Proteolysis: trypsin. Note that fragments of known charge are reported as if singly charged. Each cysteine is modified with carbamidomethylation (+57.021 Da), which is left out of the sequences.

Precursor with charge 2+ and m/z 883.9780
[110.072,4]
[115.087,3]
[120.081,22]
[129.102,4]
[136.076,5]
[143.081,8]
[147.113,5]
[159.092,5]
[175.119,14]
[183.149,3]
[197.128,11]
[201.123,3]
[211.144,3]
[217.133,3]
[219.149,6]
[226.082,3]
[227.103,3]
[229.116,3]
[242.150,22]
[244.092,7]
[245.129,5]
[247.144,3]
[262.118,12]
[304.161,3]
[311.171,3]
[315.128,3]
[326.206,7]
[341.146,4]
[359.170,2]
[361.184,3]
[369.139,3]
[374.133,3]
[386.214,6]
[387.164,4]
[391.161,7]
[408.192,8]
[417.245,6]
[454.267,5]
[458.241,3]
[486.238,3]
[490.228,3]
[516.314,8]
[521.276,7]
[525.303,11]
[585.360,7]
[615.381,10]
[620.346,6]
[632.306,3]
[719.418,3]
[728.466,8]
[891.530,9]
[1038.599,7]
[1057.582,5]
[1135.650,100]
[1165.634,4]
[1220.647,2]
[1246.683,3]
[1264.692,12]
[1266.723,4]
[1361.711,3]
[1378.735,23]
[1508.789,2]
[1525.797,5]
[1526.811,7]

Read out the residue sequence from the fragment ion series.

A precursor at m/z 883.9780 with charge 2+ means a neutral mass of 1765.941 Da.

For the y series, read from the C-terminus and start from water plus a proton (19.018):
y1 175.119: +156.101 = R
y2 304.161: +129.042 = E
y3 417.245: +113.084 = L/I
y4 516.314: +99.069 = V
y5 615.381: +99.067 = V
y6 728.466: +113.085 = L/I
y7 891.530: +163.064 = Y
y8 1038.599: +147.069 = F
y9 1135.650: +97.051 = P
y10 1264.692: +129.042 = E
y11 1378.735: +114.043 = N
y12 1525.797: +147.062 = F
The gap from the last y ion to the whole peptide (MH+) is 241.15, which corresponds to a mass that would fit L/I + Q

b series read N-terminus first; origin at a proton (1.007):
b2 143.081: +142.074 = a gap consistent with A + A
b3 242.150: +99.069 = V
b? 632.306: +390.156 = an unassigned stretch

Result: [142.074]VFNEPFYLVVLER, incomplete where a mass is shown. Read L as L or I.

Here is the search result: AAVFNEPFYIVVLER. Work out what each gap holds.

The gap of 142.074 is AA, calculated 142.074.
Peptide mass: 1765.940 Da (calculated).

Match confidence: confident
Assignments: 175.119 y1; 304.161 y2; 417.245 y3; 516.314 y4; 615.381 y5; 728.466 y6; 891.530 y7; 1038.599 y8; 1135.650 y9; 1264.692 y10; 1378.735 y11; 1525.797 y12; 143.081 b2; 242.150 b3; 632.306 b6; 1246.683 y10-H2O; 1361.711 y11-NH3; 1508.789 y12-NH3; 486.238 b5-NH3; 115.087 a2; 217.133 internal-PF-CO; 219.149 internal-VF-CO; 226.082 internal-NE-H2O; 227.103 internal-EP; 244.092 internal-NE; 245.129 internal-PF; 247.144 internal-VF; 262.118 internal-FN; 341.146 internal-NEP; 361.184 internal-VFN; 391.161 internal-FNE; 408.192 internal-PFY; 490.228 internal-VFNE; 521.276 internal-PFYI; 620.346 internal-PFYIV; 120.081 F immonium; 136.076 Y immonium; 1526.811 y12 isotope